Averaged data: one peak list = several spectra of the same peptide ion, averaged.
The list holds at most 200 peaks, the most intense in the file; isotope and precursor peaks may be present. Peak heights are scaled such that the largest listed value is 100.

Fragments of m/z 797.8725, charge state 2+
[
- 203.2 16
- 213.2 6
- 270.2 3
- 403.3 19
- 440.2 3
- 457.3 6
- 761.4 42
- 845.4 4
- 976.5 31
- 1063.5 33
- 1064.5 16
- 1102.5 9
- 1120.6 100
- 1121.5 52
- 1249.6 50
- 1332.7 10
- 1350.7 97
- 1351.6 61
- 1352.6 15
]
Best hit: MITEGSNTASAEIDR, probability 0.99
Elemental formula: C63H107N19O27S
From protein: N-acetylmuramic acid 6-phosphate etherase (murQ, P76535)
Organism: Escherichia coli
Order not fixed by the main ion series: M1-I2, N7-T8, A9-E12, I13-R15
Matched peaks: {"403.3": "y3+", "457.3": "b4-H2O+", "761.4": "y7+", "845.4": "y8-NH3+", "976.5": "y9+", "1063.5": "y10+", "1064.5": "y10+ iso1", "1102.5": "y11-H2O+", "1120.6": "y11+", "1121.5": "y11+ iso1", "1249.6": "y12+", "1332.7": "y13-H2O+", "1350.7": "y13+", "1351.6": "y13+ iso1"}

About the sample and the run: The sample material stems from Escherichia coli. The method of fragmentation was HCD. Expect fragment mass errors of up to 0.5 m/z.